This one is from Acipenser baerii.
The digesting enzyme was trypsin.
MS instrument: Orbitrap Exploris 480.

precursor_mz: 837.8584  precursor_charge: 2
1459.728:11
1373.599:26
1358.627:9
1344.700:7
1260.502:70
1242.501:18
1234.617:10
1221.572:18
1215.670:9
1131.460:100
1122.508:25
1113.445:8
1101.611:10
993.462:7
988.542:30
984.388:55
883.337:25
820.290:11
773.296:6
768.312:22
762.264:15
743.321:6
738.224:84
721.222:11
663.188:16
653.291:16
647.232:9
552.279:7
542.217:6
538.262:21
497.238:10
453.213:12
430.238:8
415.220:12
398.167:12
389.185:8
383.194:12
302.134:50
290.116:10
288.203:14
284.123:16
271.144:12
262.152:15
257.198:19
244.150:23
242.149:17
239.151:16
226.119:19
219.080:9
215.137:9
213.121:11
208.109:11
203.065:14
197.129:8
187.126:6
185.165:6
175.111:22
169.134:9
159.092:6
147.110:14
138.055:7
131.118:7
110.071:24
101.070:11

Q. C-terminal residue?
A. Arginine, written R.

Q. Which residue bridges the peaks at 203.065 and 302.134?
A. A gap of 99.069 fits valine (V), residue mass 99.068.

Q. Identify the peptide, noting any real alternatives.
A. SDVLEFTDDDFESR, very strong, 99%

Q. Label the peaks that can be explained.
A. y2 = 262.152, y4 = 538.262, y5 = 653.291, y6 = 768.312, y7 = 883.337, y8 = 984.388, y9 = 1131.460, y10 = 1260.502, y11 = 1373.599, b2 = 203.065, b3 = 302.134, b4 = 415.220, y9-H2O = 1113.445, y10-H2O = 1242.501, b3-H2O = 284.123

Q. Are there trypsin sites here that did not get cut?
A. None.

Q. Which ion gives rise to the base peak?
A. The peak at m/z 1131.460 belongs to y9, i.e. the last 9 residues (FTDDDFESR), charge 1+.